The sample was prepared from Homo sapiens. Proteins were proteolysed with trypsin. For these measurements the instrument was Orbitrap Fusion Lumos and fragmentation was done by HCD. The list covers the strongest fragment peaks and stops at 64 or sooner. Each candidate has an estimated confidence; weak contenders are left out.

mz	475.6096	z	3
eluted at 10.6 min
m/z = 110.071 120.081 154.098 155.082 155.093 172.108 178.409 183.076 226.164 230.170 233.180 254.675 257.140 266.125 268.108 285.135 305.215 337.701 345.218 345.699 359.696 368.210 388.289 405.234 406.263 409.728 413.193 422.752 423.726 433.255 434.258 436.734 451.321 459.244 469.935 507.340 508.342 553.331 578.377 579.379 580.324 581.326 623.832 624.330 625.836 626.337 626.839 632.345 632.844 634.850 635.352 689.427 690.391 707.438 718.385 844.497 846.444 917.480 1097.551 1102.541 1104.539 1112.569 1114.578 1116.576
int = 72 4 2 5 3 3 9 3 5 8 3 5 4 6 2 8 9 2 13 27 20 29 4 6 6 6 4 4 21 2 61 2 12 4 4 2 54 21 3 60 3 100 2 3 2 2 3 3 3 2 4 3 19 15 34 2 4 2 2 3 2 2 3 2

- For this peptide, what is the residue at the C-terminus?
  K, lysine.

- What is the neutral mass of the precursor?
  Applying (m/z − 1.00728) × 3 yields 1423.807 Da.

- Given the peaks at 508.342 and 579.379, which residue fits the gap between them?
  gap=71.037; residue=alanine (A); residue mass=71.037

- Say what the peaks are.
  451.321 y1 +K[TMTpro], 226.164 y1^2, 508.342 y2 +G, 254.675 y2^2, 579.379 y3 +A, 707.438 y4 +Q, 844.497 y5 +H, 422.752 y5^2, 434.258 b1 +[TMTpro]-E, 581.326 b2 +F, 718.385 b3 +H, 359.696 b3^2, 846.444 b4 +Q, 423.726 b4^2, 917.480 b5 +A, 459.244 b5^2, 689.427 y4-H2O, 406.263 a1, 553.331 a2, 690.391 a3, 469.935 p-NH3^3, 257.140 internal-FH-CO, 266.125 internal-HQ, 285.135 internal-FH, 413.193 internal-FHQ, 110.071 immonium H, 120.081 immonium F, 305.215 cleaved tag

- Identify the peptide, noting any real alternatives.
  [TMTpro]-EFHQAGK[TMTpro] (prob. 0.99)